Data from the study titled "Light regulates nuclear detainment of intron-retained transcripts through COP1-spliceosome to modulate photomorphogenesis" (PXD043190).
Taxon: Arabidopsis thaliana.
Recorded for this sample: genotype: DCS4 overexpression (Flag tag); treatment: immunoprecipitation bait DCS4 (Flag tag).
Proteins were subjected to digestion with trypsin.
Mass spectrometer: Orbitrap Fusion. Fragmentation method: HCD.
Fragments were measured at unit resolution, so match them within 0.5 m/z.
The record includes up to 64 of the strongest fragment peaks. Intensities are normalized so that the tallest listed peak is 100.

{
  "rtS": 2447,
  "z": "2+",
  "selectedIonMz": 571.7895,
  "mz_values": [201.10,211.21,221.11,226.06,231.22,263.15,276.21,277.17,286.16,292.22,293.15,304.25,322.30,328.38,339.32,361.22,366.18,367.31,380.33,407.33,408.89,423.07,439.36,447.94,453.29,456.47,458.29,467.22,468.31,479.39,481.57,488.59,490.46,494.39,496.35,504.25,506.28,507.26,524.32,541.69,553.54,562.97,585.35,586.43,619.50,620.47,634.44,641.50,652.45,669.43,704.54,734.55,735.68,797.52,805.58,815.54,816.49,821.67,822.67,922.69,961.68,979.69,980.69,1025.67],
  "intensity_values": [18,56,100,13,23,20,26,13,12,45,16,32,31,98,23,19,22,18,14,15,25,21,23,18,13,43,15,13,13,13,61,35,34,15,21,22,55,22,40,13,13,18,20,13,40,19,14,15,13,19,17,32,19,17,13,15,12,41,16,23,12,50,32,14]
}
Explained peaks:
221.11	b2
231.22	y2
304.25	b3-H2O
322.30	b3
328.38	y3
456.47	y4
490.46	y9++
496.35	a5
506.28	b5-H2O
507.26	b5-H2O iso1
524.32	b5
562.97	precursor-H2O++
619.50	y5
620.47	y5 iso1
669.43	b6-H2O
734.55	y6
735.68	y6 iso1
797.52	b7-H2O
815.54	b7
821.67	y7
822.67	y7 iso1
922.69	y8
961.68	y9-H2O
979.69	y9
980.69	y9 iso1
1025.67	b9
Sequences that fit:
1) YGTSDYKPIV - firm
Modified residues: none
Mass error: -1.0 ppm
Intensity explained: 53%
Bonds covered: 9 of 9
Neutral mass: 1141.564 Da
Residues whose order the peaks leave open: none